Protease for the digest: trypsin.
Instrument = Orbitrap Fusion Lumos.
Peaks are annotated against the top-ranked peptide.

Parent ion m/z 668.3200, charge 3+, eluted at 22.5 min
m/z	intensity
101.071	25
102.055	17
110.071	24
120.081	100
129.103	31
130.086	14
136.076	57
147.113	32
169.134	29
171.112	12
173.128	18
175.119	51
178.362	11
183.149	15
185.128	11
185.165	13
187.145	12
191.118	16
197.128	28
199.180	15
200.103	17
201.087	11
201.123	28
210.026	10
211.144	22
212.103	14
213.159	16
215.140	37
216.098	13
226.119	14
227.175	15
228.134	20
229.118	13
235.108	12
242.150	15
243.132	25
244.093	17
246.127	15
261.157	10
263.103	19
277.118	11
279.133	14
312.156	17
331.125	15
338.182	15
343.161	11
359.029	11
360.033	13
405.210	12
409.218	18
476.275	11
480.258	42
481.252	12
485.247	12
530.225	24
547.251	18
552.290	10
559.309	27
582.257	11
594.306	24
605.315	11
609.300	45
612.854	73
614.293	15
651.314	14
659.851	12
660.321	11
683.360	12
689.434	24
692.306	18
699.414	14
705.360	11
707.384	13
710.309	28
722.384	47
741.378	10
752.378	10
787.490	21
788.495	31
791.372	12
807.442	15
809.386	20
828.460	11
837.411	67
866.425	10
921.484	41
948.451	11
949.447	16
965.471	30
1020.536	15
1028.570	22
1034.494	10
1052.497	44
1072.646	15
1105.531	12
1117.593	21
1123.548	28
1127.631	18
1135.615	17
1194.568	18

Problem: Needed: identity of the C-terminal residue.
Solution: Residue: arginine (R).

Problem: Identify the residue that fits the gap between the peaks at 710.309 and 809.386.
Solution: A residue mass of 99.068, that of valine (V), matches the observed gap of 99.077.

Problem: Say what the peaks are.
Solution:
y(1): 175.12
y(2): 338.18
y(3): 409.22
y(4): 480.26
y(5): 609.30
y(6): 722.38
y(7): 837.41
y(8): 965.47
y(9): 1052.50
y(10): 1123.55
y(11): 1194.57
b(2): 200.10
b(5): 547.25
b(6): 710.31
b(7): 809.39
y(6)-NH3: 705.36
y(8)-NH3: 948.45
y(9)-H2O: 1034.49
y(10)-H2O: 1105.53
b(5)-NH3: 530.23
b(6)-H2O: 692.31
b(7)-H2O: 791.37
a(1): 101.07
VAA internal: 242.15
SQD internal: 331.13
immonium E: 102.06
immonium F: 120.08
immonium Y: 136.08

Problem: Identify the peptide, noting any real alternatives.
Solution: QAEFAYVAASQDLEAAYR, firm

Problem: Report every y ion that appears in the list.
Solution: y1, y2, y3, y4, y5, y6, y7, y8, y9, y10 and y11.